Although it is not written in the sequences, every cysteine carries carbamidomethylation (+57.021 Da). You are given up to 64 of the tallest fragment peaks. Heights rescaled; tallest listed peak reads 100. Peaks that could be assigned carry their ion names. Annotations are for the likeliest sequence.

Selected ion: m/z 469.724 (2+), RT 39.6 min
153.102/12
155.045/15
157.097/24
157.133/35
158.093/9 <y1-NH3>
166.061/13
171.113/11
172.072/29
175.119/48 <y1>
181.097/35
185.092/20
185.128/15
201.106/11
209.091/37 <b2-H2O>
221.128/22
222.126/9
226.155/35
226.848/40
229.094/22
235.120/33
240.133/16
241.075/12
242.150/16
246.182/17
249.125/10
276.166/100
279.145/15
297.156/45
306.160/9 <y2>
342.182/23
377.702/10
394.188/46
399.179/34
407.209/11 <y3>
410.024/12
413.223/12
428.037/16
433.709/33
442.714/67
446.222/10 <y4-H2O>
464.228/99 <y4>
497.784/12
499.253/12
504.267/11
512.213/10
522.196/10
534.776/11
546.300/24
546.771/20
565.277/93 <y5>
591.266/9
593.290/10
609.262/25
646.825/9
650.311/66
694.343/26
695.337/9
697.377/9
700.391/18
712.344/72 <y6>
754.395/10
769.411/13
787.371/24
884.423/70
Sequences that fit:
1. EPFTGTMR [99%]
PTMs: none; Elemental formula: C40H63N11O13S; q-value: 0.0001

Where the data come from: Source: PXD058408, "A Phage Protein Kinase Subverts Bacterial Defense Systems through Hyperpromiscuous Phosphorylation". Organism(s): Escherichia coli. Experimental condition: material: cells. Peptides were produced with trypsin as the protease. Fragment ions were generated by HCD.